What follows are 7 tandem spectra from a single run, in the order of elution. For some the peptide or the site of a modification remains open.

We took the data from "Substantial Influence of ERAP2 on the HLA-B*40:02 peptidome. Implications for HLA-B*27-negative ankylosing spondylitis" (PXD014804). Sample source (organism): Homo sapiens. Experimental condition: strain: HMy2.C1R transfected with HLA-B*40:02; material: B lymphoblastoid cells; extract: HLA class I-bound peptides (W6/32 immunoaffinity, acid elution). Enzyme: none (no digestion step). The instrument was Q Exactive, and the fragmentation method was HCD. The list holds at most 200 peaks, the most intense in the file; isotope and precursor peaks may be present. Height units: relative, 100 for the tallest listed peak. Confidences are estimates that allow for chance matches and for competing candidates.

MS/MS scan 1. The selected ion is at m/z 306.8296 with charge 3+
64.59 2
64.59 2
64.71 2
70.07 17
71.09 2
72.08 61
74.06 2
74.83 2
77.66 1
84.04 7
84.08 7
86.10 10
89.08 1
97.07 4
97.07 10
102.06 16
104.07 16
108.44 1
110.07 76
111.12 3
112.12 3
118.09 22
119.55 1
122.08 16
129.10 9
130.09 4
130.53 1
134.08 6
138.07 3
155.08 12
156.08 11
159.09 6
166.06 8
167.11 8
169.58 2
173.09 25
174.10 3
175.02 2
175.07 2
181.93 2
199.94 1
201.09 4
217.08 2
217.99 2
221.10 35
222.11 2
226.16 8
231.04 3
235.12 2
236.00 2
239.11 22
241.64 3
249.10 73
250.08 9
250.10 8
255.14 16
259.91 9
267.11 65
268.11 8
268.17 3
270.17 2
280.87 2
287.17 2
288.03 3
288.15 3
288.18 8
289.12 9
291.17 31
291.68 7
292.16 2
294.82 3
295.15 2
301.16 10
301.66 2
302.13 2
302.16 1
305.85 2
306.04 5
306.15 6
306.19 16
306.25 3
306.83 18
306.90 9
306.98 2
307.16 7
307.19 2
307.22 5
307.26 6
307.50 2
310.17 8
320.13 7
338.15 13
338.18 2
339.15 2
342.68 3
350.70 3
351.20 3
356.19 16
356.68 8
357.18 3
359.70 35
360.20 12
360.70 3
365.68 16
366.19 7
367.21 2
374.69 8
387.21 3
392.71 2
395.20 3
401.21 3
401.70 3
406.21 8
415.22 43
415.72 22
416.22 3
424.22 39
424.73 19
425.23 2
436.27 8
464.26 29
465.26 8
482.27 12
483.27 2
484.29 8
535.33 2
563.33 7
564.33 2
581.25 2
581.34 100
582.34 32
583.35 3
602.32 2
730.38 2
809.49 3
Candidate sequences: no confident match

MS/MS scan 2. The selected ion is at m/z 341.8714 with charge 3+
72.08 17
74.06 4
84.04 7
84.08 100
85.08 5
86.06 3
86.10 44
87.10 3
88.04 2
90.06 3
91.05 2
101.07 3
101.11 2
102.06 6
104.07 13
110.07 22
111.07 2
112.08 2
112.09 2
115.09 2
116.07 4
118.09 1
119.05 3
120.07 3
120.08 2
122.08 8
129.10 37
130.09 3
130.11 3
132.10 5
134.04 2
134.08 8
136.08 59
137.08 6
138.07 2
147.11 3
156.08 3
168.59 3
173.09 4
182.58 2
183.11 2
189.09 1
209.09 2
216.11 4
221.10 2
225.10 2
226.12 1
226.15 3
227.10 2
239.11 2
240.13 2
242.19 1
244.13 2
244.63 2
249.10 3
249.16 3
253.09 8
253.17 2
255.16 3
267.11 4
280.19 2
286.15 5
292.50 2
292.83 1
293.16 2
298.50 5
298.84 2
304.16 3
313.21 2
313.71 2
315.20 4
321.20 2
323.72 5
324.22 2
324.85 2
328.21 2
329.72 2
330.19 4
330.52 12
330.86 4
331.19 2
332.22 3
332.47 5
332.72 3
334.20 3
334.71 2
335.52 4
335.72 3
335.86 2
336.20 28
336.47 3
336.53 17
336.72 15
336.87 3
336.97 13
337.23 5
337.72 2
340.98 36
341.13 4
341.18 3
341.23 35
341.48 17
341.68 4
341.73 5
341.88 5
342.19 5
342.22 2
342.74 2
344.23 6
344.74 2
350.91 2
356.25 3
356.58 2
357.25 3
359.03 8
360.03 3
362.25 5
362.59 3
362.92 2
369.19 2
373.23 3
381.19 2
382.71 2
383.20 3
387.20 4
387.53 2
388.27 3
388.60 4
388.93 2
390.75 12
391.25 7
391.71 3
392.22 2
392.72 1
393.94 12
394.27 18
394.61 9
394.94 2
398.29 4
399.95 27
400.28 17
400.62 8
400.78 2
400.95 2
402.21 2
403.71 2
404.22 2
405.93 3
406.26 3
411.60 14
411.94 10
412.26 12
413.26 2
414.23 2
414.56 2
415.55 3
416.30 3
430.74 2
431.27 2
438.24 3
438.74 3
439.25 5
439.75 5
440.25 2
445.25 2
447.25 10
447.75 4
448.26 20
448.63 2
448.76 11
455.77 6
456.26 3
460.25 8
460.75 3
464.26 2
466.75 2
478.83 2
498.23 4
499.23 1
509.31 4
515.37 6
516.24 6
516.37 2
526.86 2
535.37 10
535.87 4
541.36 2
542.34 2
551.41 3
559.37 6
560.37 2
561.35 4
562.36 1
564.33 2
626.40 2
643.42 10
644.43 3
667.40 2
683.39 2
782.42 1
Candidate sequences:
1. KDHQVRKL: probable, 90%
Elemental formula: C44H78N16O12
From protein: Tuberin (TSC2, P49815)
Protein positions: 500-507
Fragment matches: K-NH3 immonium (84.08), L/I immonium (86.10), precursor-NH3 3+ (336.20), H immonium (110.07), y7 2+ (448.26), precursor-NH3 3+ 13C (336.53), V immonium (72.08), y6 2+ (390.75), y7 2+ 13C (448.76), y5 (643.42), y6 2+ 13C (391.25), Q-NH3 immonium (84.04), y4 (515.37), K-NH3 immonium 13C (85.08), y7-NH3 2+ (439.75), y7-H2O 2+ (439.25), y1 (132.10), precursor 3+ (341.88), y3-H2O (398.29), y5 13C (644.43), y3 (416.30), Q immonium (101.07), L/I immonium 13C (87.10), b2-NH3 (227.10), b3-NH3 2+ (182.58), y5-NH3 2+ (313.71), y5-NH3 (626.40), y7-NH3 2+ 13C (440.25), b6 2+ (382.71), a1 (101.11), y4 13C (516.37), H immonium 13C (111.07), b3 (381.19), R-NH3 immonium (112.09), D immonium (88.04), b2 (244.13), b2-H2O (226.12)

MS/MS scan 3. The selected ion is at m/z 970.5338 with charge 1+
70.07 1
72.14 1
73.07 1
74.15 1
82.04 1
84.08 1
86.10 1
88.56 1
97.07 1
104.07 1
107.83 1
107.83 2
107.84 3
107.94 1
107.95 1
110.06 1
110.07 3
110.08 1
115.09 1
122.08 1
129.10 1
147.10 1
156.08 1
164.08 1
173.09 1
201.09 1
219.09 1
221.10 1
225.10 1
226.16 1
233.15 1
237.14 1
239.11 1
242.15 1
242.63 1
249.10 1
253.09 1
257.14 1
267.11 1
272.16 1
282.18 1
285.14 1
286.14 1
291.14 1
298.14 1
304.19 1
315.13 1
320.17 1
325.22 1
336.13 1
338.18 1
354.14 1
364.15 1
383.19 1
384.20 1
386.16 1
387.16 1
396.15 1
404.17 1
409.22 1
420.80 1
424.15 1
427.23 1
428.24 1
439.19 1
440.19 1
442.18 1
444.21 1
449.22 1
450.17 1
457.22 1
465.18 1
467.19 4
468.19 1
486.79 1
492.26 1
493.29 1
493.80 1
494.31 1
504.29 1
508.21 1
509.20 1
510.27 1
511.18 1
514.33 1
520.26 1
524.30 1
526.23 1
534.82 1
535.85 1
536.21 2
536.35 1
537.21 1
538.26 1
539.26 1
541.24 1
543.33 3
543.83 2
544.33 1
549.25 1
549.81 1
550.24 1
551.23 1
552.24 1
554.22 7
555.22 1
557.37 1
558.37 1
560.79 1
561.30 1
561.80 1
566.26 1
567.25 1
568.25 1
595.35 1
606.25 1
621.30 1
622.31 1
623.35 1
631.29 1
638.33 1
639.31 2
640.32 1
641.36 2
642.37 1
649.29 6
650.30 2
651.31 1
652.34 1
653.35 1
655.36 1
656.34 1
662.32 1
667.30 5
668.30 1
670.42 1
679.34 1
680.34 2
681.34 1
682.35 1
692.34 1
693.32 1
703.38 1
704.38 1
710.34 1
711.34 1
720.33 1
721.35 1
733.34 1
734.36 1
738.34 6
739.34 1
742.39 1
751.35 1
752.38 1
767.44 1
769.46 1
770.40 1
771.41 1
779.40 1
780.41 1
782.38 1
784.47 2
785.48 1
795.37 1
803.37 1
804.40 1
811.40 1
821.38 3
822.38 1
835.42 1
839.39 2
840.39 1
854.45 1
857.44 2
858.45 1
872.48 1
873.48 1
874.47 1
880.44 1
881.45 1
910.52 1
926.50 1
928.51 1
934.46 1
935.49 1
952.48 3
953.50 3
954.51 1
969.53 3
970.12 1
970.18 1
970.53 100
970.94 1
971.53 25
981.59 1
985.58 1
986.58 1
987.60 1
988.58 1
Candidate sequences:
1. GENRPIATL: likely, 70%
Fragment matches: precursor (970.53), precursor 13C (971.53), precursor-NH3 (953.50), y7 (784.47), b4 (457.22), y7 13C (785.48), precursor-NH3 13C (954.51), y5 (514.33), P immonium (70.07), L/I immonium (86.10), y3 (304.19), y6 (670.42), y7-NH3 (767.44), y2 (233.15)

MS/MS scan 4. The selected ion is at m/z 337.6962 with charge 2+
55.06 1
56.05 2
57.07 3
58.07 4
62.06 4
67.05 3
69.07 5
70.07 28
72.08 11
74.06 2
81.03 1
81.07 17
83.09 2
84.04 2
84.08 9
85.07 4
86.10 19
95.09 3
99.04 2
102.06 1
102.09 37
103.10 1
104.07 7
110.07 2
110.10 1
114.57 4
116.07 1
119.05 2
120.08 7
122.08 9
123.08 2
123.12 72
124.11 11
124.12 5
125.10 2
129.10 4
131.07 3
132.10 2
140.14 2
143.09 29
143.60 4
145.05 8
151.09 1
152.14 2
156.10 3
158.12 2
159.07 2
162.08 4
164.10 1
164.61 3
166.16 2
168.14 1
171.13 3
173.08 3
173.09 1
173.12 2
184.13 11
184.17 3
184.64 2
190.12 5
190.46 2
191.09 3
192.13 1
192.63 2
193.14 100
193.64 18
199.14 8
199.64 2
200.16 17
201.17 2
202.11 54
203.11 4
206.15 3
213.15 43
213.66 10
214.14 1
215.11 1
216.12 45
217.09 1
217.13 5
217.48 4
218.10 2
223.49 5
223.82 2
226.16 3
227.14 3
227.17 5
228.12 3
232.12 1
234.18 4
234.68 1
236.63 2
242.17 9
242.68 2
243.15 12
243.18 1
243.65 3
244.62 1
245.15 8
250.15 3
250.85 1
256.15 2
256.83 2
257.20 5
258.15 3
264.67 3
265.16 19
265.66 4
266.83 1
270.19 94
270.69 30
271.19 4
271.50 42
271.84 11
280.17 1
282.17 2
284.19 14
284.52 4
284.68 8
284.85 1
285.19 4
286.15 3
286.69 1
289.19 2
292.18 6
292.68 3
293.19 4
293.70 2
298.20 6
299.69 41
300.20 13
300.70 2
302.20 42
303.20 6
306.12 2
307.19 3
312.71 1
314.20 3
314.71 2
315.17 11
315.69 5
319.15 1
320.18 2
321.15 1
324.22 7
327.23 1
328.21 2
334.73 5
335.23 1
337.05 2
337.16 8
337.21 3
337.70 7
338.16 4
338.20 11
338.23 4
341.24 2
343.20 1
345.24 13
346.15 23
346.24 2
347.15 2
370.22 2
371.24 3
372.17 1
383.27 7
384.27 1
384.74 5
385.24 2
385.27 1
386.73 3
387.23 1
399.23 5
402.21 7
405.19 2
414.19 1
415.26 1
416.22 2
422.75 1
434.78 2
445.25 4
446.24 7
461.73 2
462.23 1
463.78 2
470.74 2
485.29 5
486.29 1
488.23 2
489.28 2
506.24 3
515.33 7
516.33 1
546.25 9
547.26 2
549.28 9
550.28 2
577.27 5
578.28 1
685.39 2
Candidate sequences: unidentified

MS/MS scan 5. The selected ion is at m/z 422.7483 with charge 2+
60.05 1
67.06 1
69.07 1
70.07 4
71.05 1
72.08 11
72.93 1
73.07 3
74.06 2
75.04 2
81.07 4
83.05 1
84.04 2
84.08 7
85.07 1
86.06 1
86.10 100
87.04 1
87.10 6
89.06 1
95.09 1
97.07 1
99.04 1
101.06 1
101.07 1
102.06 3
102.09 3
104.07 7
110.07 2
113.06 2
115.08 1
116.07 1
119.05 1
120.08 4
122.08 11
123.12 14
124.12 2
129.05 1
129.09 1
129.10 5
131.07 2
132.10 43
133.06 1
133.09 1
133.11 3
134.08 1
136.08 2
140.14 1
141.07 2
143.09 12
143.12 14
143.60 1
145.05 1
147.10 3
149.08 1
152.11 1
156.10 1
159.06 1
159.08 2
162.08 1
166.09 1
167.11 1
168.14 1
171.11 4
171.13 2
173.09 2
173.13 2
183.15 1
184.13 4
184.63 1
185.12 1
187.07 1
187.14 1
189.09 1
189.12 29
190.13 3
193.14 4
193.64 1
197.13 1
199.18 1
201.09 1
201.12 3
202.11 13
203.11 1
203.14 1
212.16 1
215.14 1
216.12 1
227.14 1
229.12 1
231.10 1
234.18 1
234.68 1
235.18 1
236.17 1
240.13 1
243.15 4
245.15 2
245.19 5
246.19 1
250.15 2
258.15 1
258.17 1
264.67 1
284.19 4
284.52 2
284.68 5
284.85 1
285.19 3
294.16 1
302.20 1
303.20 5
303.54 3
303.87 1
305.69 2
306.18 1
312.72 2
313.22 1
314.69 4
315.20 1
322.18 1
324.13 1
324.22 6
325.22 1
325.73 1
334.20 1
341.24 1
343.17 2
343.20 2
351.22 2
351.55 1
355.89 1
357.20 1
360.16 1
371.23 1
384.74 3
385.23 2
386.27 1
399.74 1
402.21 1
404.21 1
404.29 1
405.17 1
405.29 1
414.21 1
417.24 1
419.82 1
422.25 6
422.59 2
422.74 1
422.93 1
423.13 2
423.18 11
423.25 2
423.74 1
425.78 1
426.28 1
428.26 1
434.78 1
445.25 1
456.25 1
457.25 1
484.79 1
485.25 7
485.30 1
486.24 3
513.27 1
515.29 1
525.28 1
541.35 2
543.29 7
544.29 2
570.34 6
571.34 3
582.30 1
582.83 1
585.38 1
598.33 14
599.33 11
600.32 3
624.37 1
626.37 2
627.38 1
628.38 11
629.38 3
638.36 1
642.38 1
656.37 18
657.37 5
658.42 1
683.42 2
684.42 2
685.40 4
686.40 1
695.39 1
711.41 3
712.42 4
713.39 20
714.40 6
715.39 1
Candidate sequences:
1. GERLSLGL: probable, 90%
Elemental formula: C36H65N11O12
From protein: PDZ and LIM domain protein 7 (PDLIM7, Q9NR12)
Protein positions: 74-81
Fragment matches: L/I immonium (86.10), y1 (132.10), y2 (189.12), b7 (713.39), b6 (656.37), a6 (628.38), b5 (543.29), L/I immonium 13C (87.10), b7 13C (714.40), b6 13C (657.37), y2-H2O (171.11), a7 (685.40), a6 13C (629.38), E immonium (102.06), int LS (201.12), y2 13C (190.13), y1 13C (133.11), a2 (159.08), E-H2O immonium (84.04), b3 (343.17), int LS-CO (173.13), b5 13C (544.29), b4 (456.25), b2 (187.07), a7 13C (686.40), b5-H2O (525.28), a5 (515.29), precursor 2+ (422.74), b6-H2O (638.36), S immonium (60.05), y6 (658.42), b7 13C2 (715.39), a4 (428.26), int SLG (258.15), y4-H2O (371.23), int SLG-H2O (240.13), b7 2+ (357.20)

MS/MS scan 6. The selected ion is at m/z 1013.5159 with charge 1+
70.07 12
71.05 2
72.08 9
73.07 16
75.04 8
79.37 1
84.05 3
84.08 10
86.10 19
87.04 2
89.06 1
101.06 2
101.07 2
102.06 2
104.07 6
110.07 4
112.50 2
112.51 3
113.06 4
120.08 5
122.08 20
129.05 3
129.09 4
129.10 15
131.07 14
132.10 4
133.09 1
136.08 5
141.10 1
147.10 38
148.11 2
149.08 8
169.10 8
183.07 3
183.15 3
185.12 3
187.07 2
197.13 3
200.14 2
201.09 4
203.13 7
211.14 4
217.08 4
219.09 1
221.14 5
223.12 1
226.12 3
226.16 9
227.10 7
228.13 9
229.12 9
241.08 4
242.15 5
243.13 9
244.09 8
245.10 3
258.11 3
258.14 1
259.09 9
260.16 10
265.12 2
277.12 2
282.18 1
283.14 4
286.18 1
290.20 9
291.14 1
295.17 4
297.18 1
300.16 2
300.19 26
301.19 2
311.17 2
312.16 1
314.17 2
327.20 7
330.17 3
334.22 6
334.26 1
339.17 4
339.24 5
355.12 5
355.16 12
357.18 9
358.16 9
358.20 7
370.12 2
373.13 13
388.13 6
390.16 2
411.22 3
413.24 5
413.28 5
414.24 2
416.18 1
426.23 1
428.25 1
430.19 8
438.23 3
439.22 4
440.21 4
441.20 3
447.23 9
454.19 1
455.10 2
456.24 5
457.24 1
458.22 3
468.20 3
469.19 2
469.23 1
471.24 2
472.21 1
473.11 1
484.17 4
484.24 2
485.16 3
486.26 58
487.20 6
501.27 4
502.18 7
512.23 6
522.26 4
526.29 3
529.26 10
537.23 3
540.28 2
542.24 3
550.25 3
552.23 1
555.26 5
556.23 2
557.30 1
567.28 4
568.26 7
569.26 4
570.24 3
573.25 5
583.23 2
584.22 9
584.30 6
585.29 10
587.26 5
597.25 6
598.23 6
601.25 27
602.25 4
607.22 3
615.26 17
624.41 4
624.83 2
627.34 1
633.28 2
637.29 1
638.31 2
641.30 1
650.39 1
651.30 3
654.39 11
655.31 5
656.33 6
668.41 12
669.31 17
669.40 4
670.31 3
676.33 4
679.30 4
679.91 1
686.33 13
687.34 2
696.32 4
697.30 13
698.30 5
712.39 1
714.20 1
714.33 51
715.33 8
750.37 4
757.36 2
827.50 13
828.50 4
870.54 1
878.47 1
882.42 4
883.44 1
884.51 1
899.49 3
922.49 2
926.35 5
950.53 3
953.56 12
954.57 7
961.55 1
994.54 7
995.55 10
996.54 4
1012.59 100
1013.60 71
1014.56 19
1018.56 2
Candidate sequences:
1. VEEENIPAL: probable, 90%
Elemental formula: C44H72N10O17
From protein: Kinase D-interacting substrate of 220 kDa (KIDINS220, Q9ULH0)
Protein positions: 13-21
Fragment matches: b6 (714.33), b5 (601.25), y3 (300.19), L/I immonium (86.10), a6 (686.33), b6-NH3 (697.30), int EEN (373.13), P immonium (70.07), V immonium (72.08), int ENI (357.18), b5-NH3 (584.22), b3 (358.16), b2 (229.12), b6 13C (715.33), int EEEN (502.18), int EEE (388.13), b4 (487.20), b6-NH3 13C (698.30), int EEN-H2O (355.12), a5 (573.25), y4 (413.28), b6-H2O (696.32), int ENI-H2O (339.17), b8 (882.42), b5 13C (602.25), y1 (132.10), a3 (330.17), E-H2O immonium (84.05), b4-H2O (469.19), b5-H2O (583.23), a6 13C (687.34), y3 13C (301.19), int EEE-H2O (370.12), E immonium (102.06), y3-H2O (282.18)

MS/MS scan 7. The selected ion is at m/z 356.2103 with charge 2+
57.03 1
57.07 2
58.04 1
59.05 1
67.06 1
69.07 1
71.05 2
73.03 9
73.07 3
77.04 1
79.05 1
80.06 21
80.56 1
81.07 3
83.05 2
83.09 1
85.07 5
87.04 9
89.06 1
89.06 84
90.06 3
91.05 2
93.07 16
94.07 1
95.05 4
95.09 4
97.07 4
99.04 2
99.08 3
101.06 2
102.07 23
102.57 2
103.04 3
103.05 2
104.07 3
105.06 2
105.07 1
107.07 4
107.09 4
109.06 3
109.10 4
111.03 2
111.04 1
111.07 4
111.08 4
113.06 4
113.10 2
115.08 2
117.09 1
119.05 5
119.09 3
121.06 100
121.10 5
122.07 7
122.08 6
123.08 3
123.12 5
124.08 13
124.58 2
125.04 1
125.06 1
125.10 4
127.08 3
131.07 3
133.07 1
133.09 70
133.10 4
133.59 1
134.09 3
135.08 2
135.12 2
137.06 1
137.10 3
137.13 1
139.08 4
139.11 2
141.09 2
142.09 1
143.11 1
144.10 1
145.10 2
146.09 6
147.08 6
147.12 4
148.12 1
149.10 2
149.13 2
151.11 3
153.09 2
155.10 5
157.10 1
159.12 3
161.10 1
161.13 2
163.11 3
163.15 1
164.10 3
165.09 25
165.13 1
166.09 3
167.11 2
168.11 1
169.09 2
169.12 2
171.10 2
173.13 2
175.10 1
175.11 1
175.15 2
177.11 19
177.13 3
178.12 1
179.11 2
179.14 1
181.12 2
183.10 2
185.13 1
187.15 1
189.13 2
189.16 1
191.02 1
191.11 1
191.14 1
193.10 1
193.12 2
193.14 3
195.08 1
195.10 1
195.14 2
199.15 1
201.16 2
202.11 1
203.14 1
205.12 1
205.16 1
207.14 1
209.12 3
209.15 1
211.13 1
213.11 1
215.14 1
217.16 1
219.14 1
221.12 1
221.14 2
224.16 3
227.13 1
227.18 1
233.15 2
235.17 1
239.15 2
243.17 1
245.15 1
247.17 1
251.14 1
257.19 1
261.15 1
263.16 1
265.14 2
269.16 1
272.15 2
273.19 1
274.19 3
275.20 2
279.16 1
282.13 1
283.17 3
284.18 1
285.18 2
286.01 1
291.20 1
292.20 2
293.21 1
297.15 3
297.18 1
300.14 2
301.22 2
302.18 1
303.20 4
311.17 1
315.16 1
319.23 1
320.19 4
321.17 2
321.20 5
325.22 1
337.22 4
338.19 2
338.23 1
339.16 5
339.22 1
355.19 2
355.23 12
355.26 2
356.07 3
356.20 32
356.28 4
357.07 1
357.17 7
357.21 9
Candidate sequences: none found